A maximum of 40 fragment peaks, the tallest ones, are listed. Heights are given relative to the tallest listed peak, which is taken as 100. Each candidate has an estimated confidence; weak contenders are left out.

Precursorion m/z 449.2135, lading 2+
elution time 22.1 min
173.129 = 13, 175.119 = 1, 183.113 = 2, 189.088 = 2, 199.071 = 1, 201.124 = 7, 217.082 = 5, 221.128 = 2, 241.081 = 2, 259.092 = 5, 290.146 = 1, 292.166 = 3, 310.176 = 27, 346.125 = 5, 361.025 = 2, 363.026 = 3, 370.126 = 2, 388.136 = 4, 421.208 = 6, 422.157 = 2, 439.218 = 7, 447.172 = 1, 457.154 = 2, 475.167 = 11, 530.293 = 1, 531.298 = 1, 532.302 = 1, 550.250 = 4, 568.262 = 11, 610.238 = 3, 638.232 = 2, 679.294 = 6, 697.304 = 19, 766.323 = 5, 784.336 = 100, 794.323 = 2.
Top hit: ISEEEYK (0.75); or LSEEEYK (0.25)
These differ only by I and L, which have the same mass.
Matched peaks under the best match:
173.129: a2
183.113: b2-H2O
189.088: internal SE-CO
199.071: internal SE-H2O
201.124: b2
217.082: internal SE
241.081: internal EE-H2O
259.092: internal EE
292.166: y2-H2O
310.176: y2
346.125: internal SEE
370.126: internal EEE-H2O
388.136: internal EEE
421.208: y3-H2O
422.157: internal EEY
439.218: y3
475.167: internal SEEE
550.250: y4-H2O
568.262: y4
679.294: y5-H2O
697.304: y5
766.323: y6-H2O
784.336: y6

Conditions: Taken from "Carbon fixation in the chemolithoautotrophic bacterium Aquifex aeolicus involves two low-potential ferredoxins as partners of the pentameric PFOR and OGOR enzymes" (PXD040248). The analysed material came from Aquifex aeolicus. Sample details: strain: VF5; material: cells; medium: SME mineral medium with H2/CO2 and thiosulfate; time: late exponential phase; extract: soluble fraction. The enzyme used for digestion was trypsin. Fragment spectra were generated by HCD and measured on Q Exactive.